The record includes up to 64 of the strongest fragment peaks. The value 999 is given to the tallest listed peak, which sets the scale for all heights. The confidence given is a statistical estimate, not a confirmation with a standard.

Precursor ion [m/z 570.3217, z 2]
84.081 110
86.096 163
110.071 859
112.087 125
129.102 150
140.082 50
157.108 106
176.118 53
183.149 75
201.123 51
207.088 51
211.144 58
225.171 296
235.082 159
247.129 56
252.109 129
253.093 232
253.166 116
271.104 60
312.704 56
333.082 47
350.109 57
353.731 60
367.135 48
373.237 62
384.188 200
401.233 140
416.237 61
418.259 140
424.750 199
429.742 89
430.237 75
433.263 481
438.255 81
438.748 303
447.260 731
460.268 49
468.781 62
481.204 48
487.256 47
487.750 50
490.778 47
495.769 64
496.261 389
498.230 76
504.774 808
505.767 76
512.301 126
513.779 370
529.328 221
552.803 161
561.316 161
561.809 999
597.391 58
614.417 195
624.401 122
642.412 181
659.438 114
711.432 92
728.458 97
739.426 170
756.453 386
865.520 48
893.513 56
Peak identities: y2 +DL (247.129) | y3 +H (384.188) | y4 +N (498.230) | b3 +RLM (401.233) | b4 +K (529.328) | b5 +I (642.412) | b6 +N (756.453) | b7 +H (893.513) | b7 2+ (447.260) | b8 2+ +D (504.774) | y4-NH3 (481.204) | b2-NH3 (253.166) | b4-NH3 (512.301) | b5-H2O (624.401) | b5-H2O 2+ (312.704) | b6-NH3 (739.426) | b7-H2O 2+ (438.255) | b7-NH3 2+ (438.748) | b8-H2O 2+ (495.769) | b8-NH3 2+ (496.261) | a3 (373.237) | a5 (614.417) | a6 (728.458) | a7 (865.520) | p-H2O 2+ (561.316) | p-NH3 2+ (561.809) | int. NH (252.109) | int. HD (253.093) | int. NHD (367.135) | K-NH3 immonium (84.081) | L/I immonium (86.096) | H immonium (110.071) | R-NH3 immonium (112.087)
Best match: RLMKINHDL - 99%
Calculated mass: 1138.6281 Da
Precursor mass error: +0.7 ppm
Bonds covered: 6 of 8
Observed mass: 1138.629 Da
Residues the ladder does not order: R1-M3

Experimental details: This sample is of Homo sapiens origin. Sample details: run type: fraction series; strain: SK-N-MC expressing HLA-A*02:01; material: cells; health: Ewing sarcoma; treatment: interferon gamma; dose: 100 IU/mL; time: 24 h; extract: HLA class I peptides (bb7.2 immunoprecipitation); fraction: 7. There was no protease digestion in this experiment. Instrument and fragmentation method: Orbitrap Fusion, HCD.